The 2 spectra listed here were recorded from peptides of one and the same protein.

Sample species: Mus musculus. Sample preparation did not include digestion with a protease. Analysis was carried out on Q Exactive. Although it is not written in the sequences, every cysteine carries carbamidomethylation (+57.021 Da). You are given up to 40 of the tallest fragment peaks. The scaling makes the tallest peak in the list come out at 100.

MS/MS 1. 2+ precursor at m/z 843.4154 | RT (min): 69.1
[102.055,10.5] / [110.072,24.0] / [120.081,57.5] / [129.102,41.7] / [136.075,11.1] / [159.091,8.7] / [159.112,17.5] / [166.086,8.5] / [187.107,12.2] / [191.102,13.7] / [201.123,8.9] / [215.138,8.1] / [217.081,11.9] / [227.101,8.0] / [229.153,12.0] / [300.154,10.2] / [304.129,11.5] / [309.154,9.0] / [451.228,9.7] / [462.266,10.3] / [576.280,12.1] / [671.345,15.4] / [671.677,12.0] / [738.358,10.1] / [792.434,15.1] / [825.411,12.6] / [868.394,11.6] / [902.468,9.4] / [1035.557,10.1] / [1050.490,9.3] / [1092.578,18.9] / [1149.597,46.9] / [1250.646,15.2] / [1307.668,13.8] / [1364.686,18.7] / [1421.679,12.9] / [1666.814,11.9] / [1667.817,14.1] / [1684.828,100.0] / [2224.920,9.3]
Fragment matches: 120.081 -> imm F | 166.086 -> y1 | 304.129 -> b3-H2O | 792.434 -> y8 | 1035.557 -> y11 | 1050.490 -> b12 | 1092.578 -> y12 | 1149.597 -> y13 | 1250.646 -> y14 | 1307.668 -> y15 | 1364.686 -> y16 | 1421.679 -> b17
Best match: SSFGGTGGGSVRIGSGGVF [high]

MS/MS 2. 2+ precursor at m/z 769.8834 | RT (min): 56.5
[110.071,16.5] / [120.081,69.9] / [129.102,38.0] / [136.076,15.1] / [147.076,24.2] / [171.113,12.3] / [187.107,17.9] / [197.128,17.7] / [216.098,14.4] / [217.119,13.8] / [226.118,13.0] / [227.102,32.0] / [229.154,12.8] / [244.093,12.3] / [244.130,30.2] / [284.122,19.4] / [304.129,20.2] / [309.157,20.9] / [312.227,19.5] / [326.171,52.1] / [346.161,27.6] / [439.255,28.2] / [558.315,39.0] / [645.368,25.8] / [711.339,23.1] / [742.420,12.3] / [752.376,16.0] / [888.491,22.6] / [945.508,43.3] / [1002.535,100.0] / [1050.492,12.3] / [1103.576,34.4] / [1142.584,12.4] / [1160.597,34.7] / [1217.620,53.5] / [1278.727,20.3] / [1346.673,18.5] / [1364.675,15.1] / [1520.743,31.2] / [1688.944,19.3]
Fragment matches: 120.081 -> imm F | 147.076 -> a2 | 171.113 -> IG internal | 187.107 -> SV internal | 216.098 -> GGT internal | 226.118 -> GSV-H2O internal | 244.130 -> GSV internal | 304.129 -> b3-H2O | 645.368 -> y7 | 711.339 -> b17 2+ | 888.491 -> y10 | 945.508 -> y11 | 1002.535 -> y12 | 1050.492 -> b12 | 1103.576 -> y13 | 1142.584 -> y14-H2O | 1160.597 -> y14 | 1217.620 -> y15 | 1346.673 -> y16-H2O
Best match: SSFGGTGGGSVRIGSGGV [high]

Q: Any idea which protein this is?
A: Keratin, type I cytoskeletal 19 (Krt19, P19001).

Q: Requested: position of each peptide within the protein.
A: SSFGGTGGGSVRIGSGGV (13-30), SSFGGTGGGSVRIGSGGVF (13-31).

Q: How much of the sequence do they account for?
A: The peptides cover 19 of the 403 residues, i.e. 5%.